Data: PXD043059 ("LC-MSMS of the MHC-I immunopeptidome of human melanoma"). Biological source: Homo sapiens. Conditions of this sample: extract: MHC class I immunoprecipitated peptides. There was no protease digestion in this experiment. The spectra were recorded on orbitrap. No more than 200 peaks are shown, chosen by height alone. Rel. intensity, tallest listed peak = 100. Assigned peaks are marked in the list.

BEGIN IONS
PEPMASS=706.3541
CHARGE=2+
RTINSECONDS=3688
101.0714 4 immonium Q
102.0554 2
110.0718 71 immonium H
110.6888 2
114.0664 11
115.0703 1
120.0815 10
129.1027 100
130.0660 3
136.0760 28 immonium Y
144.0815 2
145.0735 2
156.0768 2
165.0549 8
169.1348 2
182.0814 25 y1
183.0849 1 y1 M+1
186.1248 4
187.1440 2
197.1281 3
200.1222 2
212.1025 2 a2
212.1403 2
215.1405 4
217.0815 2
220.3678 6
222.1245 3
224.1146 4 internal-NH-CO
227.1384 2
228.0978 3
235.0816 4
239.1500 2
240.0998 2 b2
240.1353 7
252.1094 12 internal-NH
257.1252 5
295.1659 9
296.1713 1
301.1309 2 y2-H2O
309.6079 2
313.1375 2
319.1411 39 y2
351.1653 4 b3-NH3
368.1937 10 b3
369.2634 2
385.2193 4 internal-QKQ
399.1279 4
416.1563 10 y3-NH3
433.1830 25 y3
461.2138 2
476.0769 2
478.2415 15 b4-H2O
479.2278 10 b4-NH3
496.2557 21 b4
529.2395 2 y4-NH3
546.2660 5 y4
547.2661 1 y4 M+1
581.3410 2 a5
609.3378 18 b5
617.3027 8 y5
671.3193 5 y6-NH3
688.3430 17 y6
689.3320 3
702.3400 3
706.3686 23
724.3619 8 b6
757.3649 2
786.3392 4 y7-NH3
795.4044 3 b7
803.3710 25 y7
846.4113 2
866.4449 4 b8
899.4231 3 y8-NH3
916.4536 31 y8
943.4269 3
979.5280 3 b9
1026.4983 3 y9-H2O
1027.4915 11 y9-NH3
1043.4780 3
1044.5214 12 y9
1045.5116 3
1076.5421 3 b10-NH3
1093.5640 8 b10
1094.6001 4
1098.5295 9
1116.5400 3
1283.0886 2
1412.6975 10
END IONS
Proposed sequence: (pyro)-QQKQLDAAINHY
P(correct): 99%
PTMs: cyclisation to pyroglutamate on the N-terminus
Chemical formula: C62H94N18O20
Calculated monoisotopic mass: 1410.6892 Da
Share of listed intensity explained: 62%
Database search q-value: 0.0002
Organism: Homo sapiens
Precursor neutral mass: 1410.694 Da